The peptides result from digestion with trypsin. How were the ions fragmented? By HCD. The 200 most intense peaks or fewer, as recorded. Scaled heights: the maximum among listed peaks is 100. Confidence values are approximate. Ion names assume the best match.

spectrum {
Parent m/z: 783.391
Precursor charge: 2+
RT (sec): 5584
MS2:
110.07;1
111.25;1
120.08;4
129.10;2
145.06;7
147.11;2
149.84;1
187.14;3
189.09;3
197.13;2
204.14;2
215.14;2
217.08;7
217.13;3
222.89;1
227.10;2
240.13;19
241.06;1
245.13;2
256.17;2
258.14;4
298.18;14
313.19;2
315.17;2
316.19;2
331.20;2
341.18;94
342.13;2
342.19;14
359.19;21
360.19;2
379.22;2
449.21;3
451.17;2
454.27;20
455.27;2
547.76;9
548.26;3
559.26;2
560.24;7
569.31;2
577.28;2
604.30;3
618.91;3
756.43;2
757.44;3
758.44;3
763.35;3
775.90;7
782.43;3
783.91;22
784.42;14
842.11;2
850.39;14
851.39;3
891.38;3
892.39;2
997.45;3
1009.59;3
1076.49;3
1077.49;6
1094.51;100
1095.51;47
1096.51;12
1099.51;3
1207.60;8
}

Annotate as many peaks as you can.
120.08 (immonium F), 129.10 (y1-H2O), 145.06 (b1), 147.11 (y1), 187.14 (internal LT-CO), 197.13 (internal LT-H2O), 204.14 (y2), 215.14 (internal LT), 217.13 (internal PF-CO), 240.13 (b2-H2O), 245.13 (internal PF), 258.14 (b2), 331.20 (a3), 341.18 (b3-H2O), 342.19 (b3-H2O iso1), 359.19 (b3), 449.21 (y4), 454.27 (b4-H2O), 547.76 (y9 2+), 548.26 (y9 2+ iso1), 560.24 (y5-NH3), 577.28 (y5), 604.30 (y10 2+), 763.35 (y6), 850.39 (y7), 851.39 (y7 iso1), 997.45 (y8), 1076.49 (y9-H2O), 1077.49 (y9-NH3), 1094.51 (y9), 1095.51 (y9 iso1), 1096.51 (y9 iso2), 1207.60 (y10)

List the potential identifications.
[+43.0058]-TLTLPFSWQNMGK
How sure: very strong

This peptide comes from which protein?
Zinc finger protein 770 (ZNF770, Q6IQ21), residues 405 to 417.

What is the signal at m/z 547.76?
It is y9 2+ at m/z 547.76: the last 9 residues (PFSWQNMGK), charge 2+.